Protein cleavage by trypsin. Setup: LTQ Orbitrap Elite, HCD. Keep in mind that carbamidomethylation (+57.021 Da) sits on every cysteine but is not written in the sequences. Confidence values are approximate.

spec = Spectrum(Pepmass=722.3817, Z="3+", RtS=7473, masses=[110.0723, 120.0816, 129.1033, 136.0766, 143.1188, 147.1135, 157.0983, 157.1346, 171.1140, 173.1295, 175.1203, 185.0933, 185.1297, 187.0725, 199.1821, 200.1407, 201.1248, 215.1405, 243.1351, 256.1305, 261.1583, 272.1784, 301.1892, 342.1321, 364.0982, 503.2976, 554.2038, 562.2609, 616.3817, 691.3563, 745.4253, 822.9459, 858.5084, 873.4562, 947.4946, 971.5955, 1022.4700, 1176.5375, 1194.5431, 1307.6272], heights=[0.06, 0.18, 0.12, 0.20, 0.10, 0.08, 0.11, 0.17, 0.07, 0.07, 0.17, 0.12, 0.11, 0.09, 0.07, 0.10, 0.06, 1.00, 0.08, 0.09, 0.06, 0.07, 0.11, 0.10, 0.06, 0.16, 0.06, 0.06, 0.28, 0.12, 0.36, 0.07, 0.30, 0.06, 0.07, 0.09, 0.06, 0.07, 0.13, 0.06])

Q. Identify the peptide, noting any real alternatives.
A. AIENNHDIDTALLELNTLR
Assignment confidence: 0.99

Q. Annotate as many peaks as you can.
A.
imm H	110.0723
a2	157.1346
y1	175.1203
b2	185.1297
y4	503.2976
b10++	562.2609
y5	616.3817
y6	745.4253
y7	858.5084
y8	971.5955
b9	1022.4700
b11-H2O	1176.5375
b11	1194.5431
b12	1307.6272

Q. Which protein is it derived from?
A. Translation initiation factor eIF2B subunit epsilon (GCD6, P87163), residues 576 to 594.

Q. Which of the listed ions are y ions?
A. y1, y4, y5, y6, y7 and y8.

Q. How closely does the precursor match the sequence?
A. Since the calculated m/z is 722.3781, the error works out to +5.0 ppm.

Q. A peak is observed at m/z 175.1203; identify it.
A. What appears at m/z 175.1203 is y1, namely the last residue (R), charge 1+.